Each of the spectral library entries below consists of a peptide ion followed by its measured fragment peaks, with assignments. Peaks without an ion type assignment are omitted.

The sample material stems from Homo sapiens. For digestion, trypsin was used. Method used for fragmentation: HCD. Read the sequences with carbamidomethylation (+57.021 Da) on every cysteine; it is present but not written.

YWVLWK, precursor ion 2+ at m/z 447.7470
72.081|6 = Imm-V
84.081|7 = Imm-K-NH3
86.097|18 = Imm-L/I
129.102|9 = y1-H2O
130.086|9 = y1-NH3
136.075|100 = Imm-Y
147.113|14 = y1
159.091|25 = Imm-W
185.165|2 = internal VL-CO
213.159|3 = internal VL
258.160|3 = internal WV-CO
272.175|3 = internal LW-CO
286.156|5 = internal WV
300.169|3 = internal LW
315.181|1 = y2-H2O
316.165|4 = y2-NH3
322.154|26 = a2
333.191|34 = y2
350.149|17 = b2
399.238|5 = internal WVL
545.344|29 = y4
731.421|7 = y5
Confidence: highly likely

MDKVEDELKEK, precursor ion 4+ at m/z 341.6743
101.107|2 = Imm-K
102.055|23 = Imm-E
104.053|55 = Imm-M
129.102|100 = y1-H2O
130.086|21 = y1-NH3
147.112|30 = y1
258.144|18 = y2-H2O
259.170|21 = y4++
276.153|13 = y2
314.686|13 = y5-H2O++
323.691|3 = y5++
371.228|1 = internal ELK
373.208|6 = y9+++
374.118|2 = internal EDE
381.204|5 = y6++
386.238|4 = y3-H2O
404.249|16 = y3
411.550|11 = y10+++
436.720|12 = y7-H2O++
445.725|5 = y7++
472.238|5 = internal DKVE
495.259|11 = y8++
517.335|9 = y4
646.374|3 = y5
761.402|10 = y6
890.445|5 = y7
Confidence: almost certain

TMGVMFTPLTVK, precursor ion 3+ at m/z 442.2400
120.081|65 = Imm-F
129.103|25 = y1-H2O
130.087|9 = y1-NH3
147.113|20 = y1
157.097|42 = internal GV
173.128|6 = internal TV-CO
183.149|12 = internal PL-CO
189.068|5 = internal MG
199.108|1 = internal TP
201.123|3 = internal TV
205.101|35 = a2
211.144|16 = internal PL
215.085|2 = b2-H2O
215.139|2 = internal LT
221.127|4 = internal FT-CO
233.096|15 = b2
246.182|9 = y2
249.122|4 = internal FT
251.120|5 = internal MF-CO
279.115|4 = internal MF
279.186|29 = y5++
288.138|12 = internal MGV
290.117|19 = b3
294.181|20 = internal TPL-H2O
312.192|26 = internal TPL
320.705|4 = y6-H2O++
329.218|1 = y3-H2O
329.709|1 = y6++
347.229|29 = y3
361.192|17 = a4
362.153|2 = internal MFT-H2O
371.176|10 = b4-H2O
380.161|4 = internal MFT
389.185|20 = b4
394.244|4 = y7-H2O++
411.260|8 = internal PLTV
413.240|2 = internal TPLT
435.209|1 = internal GVMF
460.314|18 = y4
492.231|7 = a5
502.215|12 = b5-H2O
520.226|11 = b5
539.350|6 = y5-H2O
557.366|100 = y5
639.298|2 = a6
640.400|2 = y6-H2O
649.284|9 = b6-H2O
658.413|17 = y6
667.287|4 = b6
787.468|12 = y7-H2O
805.487|7 = y7
918.514|7 = y8-H2O
Confidence: almost certain

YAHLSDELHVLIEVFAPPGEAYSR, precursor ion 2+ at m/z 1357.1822
110.071|7 = Imm-H
175.119|2 = y1
251.149|2 = internal HL
262.150|1 = y2
354.153|1 = b3-H2O
372.165|18 = b3
425.212|3 = y3
453.207|5 = internal HLSD
457.252|3 = a4
485.252|10 = b4
496.251|11 = y4
572.285|4 = b5
625.289|2 = y5
682.308|2 = y6
687.308|14 = b6
779.366|9 = y7
816.351|18 = b7
858.407|4 = y8-H2O
876.420|100 = y8
901.439|4 = a8
911.423|1 = b8-H2O
929.432|20 = b8
947.457|24 = y9
1038.494|8 = a9
1066.492|23 = b9
1094.525|24 = y10
1147.539|1 = b10-H2O
1165.562|31 = b10
1193.590|14 = y11
1240.131|6 = y22++
1278.644|16 = b11
1322.636|22 = y12
1348.179|8 = prec-H2O++
1363.729|2 = a12
1391.724|14 = b12
1435.722|18 = y13
1520.760|9 = b13
1548.798|33 = y14
1619.830|11 = b14
1647.866|12 = y15
1648.866|16 = y15 isotope
1766.916|11 = b15
1784.934|16 = y16
1837.943|27 = b16
1898.031|4 = y17
1899.034|5 = y17 isotope
2027.046|5 = y18
2229.094|4 = y20
Confidence: almost certain